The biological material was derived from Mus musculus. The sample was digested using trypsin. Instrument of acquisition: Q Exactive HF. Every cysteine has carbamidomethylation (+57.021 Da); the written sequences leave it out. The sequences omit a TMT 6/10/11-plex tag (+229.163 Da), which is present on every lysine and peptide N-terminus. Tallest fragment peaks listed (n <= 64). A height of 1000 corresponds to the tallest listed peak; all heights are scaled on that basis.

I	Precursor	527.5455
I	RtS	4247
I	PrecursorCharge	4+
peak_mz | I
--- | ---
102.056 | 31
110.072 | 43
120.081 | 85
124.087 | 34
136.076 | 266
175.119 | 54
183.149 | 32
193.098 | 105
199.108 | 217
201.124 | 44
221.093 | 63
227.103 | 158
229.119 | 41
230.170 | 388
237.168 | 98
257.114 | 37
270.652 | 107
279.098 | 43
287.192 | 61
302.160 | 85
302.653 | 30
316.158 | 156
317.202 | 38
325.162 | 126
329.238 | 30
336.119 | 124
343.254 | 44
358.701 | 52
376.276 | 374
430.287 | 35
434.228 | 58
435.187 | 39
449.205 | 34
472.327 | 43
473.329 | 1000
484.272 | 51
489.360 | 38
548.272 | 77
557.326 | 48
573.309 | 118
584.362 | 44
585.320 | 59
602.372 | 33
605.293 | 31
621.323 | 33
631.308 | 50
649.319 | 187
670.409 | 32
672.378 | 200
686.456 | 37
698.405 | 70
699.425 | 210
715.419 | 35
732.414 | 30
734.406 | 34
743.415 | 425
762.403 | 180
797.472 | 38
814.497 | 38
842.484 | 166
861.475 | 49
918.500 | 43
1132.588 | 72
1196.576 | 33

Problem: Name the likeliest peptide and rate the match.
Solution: GM(+15.99)NTLVGYDLVPEPK
Confidence: 99%

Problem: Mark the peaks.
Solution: 376.28 [y1], 473.33 [y2], 237.17 [y2 2+], 602.37 [y3], 699.43 [y4], 287.19 [b1], 434.23 [b2], 548.27 [b3], 649.32 [b4], 762.40 [b5], 861.48 [b6], 918.50 [b7], 1196.58 [b9], 584.36 [y3-H2O], 484.27 [b3-CH4SO], 585.32 [b4-CH4SO], 631.31 [b4-H2O], 698.41 [b5-CH4SO], 797.47 [b6-CH4SO], 1132.59 [b9-CH4SO], 621.32 [a4], 734.41 [a5], 193.10 [GY-CO internal], 199.11 [PE-CO internal], 201.12 [DL-CO internal], 221.09 [GY internal], 227.10 [PE internal], 229.12 [DL internal], 279.10 [YD internal], 336.12 [GYD internal], 435.19 [VGYD internal], 449.21 [GYDL internal], 102.06 [imm. E], 136.08 [imm. Y], 230.17 [whole tag]

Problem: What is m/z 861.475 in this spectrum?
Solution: The signal at m/z 861.475 is annotated b6: the first 6 residues (GMNTLV), charge 1+.